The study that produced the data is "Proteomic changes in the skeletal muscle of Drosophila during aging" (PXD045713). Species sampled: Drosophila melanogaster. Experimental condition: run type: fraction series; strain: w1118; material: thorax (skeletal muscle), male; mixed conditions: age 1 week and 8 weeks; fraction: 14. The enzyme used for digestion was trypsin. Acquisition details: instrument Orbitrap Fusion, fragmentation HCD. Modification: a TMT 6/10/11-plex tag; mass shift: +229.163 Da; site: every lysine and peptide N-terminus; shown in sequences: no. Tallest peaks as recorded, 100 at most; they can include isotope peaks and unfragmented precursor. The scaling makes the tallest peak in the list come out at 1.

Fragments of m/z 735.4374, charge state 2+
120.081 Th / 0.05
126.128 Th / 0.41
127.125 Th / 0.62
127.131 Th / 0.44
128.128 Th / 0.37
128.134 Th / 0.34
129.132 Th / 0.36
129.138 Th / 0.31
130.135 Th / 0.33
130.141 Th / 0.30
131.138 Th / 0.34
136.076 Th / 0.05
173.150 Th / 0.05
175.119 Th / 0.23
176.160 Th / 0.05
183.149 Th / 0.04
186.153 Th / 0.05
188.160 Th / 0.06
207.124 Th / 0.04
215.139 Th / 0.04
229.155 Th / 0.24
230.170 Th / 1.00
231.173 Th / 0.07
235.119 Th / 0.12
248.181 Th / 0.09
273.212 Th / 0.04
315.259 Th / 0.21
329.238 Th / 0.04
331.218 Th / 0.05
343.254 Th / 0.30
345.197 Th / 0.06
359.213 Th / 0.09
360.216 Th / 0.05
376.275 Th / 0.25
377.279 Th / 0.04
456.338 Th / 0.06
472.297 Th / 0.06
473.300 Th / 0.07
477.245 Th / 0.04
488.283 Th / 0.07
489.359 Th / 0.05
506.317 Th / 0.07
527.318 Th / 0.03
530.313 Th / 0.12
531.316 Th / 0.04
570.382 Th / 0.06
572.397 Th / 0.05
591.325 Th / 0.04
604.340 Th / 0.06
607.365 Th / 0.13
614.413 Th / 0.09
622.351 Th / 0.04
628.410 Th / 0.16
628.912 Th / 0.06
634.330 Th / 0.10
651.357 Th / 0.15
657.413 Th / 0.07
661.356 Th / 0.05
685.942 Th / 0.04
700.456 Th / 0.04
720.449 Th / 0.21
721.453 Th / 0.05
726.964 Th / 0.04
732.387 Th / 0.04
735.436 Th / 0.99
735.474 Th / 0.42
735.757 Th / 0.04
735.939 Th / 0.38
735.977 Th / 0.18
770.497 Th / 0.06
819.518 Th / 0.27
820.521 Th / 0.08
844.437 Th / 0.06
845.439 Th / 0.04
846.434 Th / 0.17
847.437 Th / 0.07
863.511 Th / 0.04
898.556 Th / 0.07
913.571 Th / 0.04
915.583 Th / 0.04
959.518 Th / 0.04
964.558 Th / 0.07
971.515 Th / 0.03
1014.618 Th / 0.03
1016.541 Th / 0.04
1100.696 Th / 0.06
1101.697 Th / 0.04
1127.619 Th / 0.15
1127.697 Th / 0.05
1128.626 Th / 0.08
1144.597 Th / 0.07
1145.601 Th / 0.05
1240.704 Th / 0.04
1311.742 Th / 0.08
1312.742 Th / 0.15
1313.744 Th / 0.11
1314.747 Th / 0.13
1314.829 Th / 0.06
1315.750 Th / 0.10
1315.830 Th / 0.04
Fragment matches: reporter ion = 126.128, reporter ion = 127.125, reporter ion = 127.131, reporter ion = 128.128, reporter ion = 128.134, reporter ion = 129.132, reporter ion = 129.138, reporter ion = 130.135, reporter ion = 130.141, reporter ion = 131.138, immonium Y = 136.076, y1+ = 175.119, tag ion = 230.170, tag ion isotope = 231.173, a1+ = 315.259, b1+ = 343.254, PHLE internal = 477.245, b2+ = 506.317, b7++ = 527.318, b3+ = 607.365, y5-NH3+ = 634.330, y5+ = 651.357, b4+ = 720.449, b4+ isotope = 721.453, precursor++ = 735.436, precursor++ isotope = 735.939, b5+ = 819.518, b5+ isotope = 820.521, y7+ = 863.511, b6-H2O+ = 898.556, y8+ = 964.558, y9+ = 1127.619, y9+ isotope = 1128.626
Peptide candidates:
1) LYTLVPHLER (near certain, 99%)
Calculated monoisotopic mass: 1468.8605 Da
Mass error: -0.2 ppm
Bond coverage: 7 of 9
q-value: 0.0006
Source protein: Cytochrome P450 6a2 (Cyp6a2, P33270)
Protein's organism: Drosophila melanogaster
Neutral mass: 1468.860 Da
Order not fixed by the main ion series: P6-H7, L8-E9